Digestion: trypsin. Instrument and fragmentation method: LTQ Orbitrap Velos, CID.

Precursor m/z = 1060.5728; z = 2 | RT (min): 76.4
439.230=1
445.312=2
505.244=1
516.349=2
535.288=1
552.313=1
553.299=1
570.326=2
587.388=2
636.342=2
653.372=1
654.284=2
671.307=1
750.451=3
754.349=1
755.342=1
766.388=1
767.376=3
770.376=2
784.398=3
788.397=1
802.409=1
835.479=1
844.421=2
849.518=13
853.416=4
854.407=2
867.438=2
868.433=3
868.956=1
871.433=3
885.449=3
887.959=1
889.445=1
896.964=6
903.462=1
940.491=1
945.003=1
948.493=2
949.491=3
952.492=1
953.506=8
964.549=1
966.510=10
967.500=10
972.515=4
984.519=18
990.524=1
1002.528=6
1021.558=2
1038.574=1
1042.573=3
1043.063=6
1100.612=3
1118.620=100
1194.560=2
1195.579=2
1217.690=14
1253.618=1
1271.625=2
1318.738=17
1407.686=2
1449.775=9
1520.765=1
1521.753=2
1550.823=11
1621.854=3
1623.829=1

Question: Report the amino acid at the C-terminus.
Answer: Lysine, K.

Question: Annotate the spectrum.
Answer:
y4	445.312
y5	516.349
y6	587.388
y7	750.451
y8	849.518
y9	964.549
y10	1021.558
y11	1118.620
y12	1217.690
y13	1318.738
y14	1449.775
y15	1550.823
y16	1621.854
y18^2+	896.964
y19^2+	953.506
b6	570.326
b8	802.409
b9	903.462
b10	1002.528
b13	1271.625
y11-18	1100.612
y18-18^2+	887.959
y19-17^2+	945.003
b6-18	552.313
b6-17	553.299
b8-18	784.398
b9-18	885.449
b10-18	984.519
b13-18	1253.618

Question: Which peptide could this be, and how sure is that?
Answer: LTIGNATMTVPGDVYAAGLKK, probability 99%

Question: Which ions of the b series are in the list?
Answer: b6, b8, b9, b10 and b13.